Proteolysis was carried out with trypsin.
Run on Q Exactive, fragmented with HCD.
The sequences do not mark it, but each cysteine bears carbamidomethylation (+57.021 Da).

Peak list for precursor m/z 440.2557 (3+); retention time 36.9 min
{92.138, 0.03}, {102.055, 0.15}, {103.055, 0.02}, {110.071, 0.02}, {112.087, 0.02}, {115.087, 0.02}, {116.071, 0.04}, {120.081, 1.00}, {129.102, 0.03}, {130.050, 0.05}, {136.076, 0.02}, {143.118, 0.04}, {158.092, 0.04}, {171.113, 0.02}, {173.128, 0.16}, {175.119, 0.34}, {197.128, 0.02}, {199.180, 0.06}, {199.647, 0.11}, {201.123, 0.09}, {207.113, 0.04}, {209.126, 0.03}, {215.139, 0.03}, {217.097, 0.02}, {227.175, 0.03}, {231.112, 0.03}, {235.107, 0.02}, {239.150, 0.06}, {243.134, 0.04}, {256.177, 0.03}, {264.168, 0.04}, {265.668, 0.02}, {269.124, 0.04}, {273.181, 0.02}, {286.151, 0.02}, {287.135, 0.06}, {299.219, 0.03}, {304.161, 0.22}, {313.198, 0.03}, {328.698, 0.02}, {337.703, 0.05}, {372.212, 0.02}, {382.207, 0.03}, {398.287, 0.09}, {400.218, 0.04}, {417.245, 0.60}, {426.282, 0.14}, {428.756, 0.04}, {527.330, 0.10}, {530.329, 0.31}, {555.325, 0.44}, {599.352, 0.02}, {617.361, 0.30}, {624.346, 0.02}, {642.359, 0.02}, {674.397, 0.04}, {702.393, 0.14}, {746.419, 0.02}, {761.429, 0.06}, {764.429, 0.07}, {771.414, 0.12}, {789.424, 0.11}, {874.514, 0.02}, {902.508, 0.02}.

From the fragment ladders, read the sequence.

The 3+ precursor ion, m/z 440.2557, has neutral mass 1317.745 Da.

For the y series, read from the C-terminus and start from water plus a proton (19.018):
y1 175.119: +156.101 = R
y2 304.161: +129.042 = tentatively E
y3 417.245: +113.084 = L/I
y4 530.329: +113.084 = L/I
y5 617.361: +87.032 = S
y6 764.429: +147.068 = F
Gap from the last y ion to MH+: 554.32 = an unresolved gap

b series read N-terminus first; origin at a proton (1.007):
b2 256.177: +255.170 = perhaps R + V (order unknown)
b3 313.198: +57.021 = G
b4 426.282: +113.084 = L/I
b5 555.325: +129.043 = E
b6 702.393: +147.068 = F
b7 789.424: +87.031 = S
b8 902.508: +113.084 = L/I
Beyond the last b ion, up to the whole peptide (MH+, less water): 398.23 = an unresolved gap

Putting the steps together: [255.170]GLEFSLL[129.042]R. This is not a full sequence. L = Leu or Ile.

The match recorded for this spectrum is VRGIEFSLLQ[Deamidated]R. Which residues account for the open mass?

255.170 Da is VR, whose residues add up to 255.170.
129.042 Da is Q[Deamidated], whose residues add up to 129.043.
Peptide mass: 1317.740 Da (calculated).

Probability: 99%
Peak assignments: Imm-E at 102.055, Imm-R-NH3 at 112.087, b2-NH3++ at 120.081, int. GI-CO at 143.118, y1-NH3+ at 158.092, int. GI at 171.113, int. SL-CO at 173.128, y1+ at 175.119, int. LL-CO at 199.180, int. SL at 201.123, int. FS-CO at 207.113, y3++ at 209.126, int. IE-CO at 215.139, int. FS-H2O at 217.097, int. LL at 227.175, int. FS at 235.107, b2-NH3+ at 239.150, int. IE at 243.134, b2+ at 256.177, y4++ at 265.668, y2-H2O+ at 286.151, y2-NH3+ at 287.135, y2+ at 304.161, b3+ at 313.198, a4+ at 398.287, y3-NH3+ at 400.218, y3+ at 417.245, b4+ at 426.282, a5+ at 527.330, y4+ at 530.329, b5+ at 555.325, y5-H2O+ at 599.352, y5+ at 617.361, a6+ at 674.397, b6+ at 702.393, y6-H2O+ at 746.419, a7+ at 761.429, y6+ at 764.429, b7-H2O+ at 771.414, b7+ at 789.424, a8+ at 874.514, b8+ at 902.508